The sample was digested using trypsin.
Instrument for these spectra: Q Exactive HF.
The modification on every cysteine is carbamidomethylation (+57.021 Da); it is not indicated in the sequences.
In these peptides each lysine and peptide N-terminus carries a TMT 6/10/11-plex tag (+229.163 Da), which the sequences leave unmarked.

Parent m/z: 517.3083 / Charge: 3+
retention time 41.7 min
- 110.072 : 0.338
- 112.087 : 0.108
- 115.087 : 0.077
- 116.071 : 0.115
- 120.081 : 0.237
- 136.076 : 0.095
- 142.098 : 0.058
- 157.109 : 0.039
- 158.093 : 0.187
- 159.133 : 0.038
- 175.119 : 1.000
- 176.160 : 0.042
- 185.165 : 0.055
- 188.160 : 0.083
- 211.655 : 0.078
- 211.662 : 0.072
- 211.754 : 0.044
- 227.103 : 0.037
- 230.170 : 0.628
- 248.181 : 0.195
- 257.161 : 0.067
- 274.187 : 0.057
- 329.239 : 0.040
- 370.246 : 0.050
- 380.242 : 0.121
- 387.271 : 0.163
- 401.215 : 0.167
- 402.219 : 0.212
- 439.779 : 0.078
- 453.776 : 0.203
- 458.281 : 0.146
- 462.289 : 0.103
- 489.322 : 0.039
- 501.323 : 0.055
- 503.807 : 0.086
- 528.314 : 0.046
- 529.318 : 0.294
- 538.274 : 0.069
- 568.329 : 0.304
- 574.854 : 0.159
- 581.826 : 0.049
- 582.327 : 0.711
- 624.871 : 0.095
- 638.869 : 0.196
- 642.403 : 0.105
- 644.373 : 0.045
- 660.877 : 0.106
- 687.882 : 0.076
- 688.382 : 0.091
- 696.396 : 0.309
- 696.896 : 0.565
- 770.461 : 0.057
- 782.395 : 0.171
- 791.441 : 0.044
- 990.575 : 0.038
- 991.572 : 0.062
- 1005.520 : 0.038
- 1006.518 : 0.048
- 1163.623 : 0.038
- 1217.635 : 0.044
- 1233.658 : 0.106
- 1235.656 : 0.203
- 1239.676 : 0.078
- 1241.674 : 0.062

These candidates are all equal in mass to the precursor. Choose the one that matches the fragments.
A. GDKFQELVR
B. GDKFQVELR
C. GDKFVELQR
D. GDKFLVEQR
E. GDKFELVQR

Best fit: A
How many b and y ions match? 11 for A, 7 for B, 7 for C, 7 for D and 7 for E.

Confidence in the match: 99%
Peak annotations:
112.087: Imm-R-NH3
120.081: Imm-F
157.109: y1-H2O
158.093: y1-NH3
175.119: y1
230.170: whole tag
257.161: y2-NH3
274.187: y2
370.246: y3-NH3
380.242: b3(2+)
387.271: y3
402.219: b2
453.776: b4(2+)
574.854: y7(2+)
582.327: b6(2+)
638.869: b7(2+)
644.373: y5
791.441: y6
Likely interfering peptide: VEALQPFHPER (3+, m/z 517.95): y3 401.215, b2 458.281, b3 529.318, y4 538.274, b4 642.403, b5 770.461, y6 782.395